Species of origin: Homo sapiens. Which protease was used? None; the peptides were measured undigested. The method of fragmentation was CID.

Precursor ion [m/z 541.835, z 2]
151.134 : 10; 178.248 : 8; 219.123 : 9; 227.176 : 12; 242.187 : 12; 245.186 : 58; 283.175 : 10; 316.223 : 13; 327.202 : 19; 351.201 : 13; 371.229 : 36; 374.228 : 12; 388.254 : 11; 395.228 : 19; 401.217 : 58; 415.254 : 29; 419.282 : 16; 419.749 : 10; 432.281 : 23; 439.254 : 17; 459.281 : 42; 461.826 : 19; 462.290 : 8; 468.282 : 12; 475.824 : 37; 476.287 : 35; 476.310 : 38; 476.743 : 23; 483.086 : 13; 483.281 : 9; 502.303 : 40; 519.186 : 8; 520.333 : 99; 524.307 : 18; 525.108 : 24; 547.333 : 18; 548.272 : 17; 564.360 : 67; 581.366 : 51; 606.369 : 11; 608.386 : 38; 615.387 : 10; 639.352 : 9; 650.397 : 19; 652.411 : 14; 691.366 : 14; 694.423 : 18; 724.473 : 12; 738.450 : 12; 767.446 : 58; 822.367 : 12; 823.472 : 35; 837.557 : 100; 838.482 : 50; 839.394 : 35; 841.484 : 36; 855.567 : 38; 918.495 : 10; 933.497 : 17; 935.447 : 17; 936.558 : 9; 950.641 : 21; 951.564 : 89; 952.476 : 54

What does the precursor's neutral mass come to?
Evaluating 2 × (m/z − 1.00728) gives 1081.655 Da.

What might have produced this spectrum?
  KLPELWALL | 0.99

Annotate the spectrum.
227.176: y2-18; 242.187: b2; 245.186: y2; 316.223: y3; 419.749: b7^2; 468.282: b4; 476.287: b8^2; 502.303: y4; 581.366: b5; 615.387: y5; 767.446: b6; 823.472: y7-18; 838.482: b7; 841.484: y7; 936.558: y8-18; 951.564: b8

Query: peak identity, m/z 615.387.
m/z 615.387 is identified as y5, representing the last 5 residues (LWALL), charge 1+.

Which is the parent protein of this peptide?
SWI/SNF-related matrix-associated actin-dependent regulator of chromatin subfamily A member 2 (SMARCA2, P51531), residues 887 to 895 (shared; other genes: 1).

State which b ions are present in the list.
b2, b4, b5, b6, b7 and b8.

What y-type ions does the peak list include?
y2, y3, y4, y5 and y7.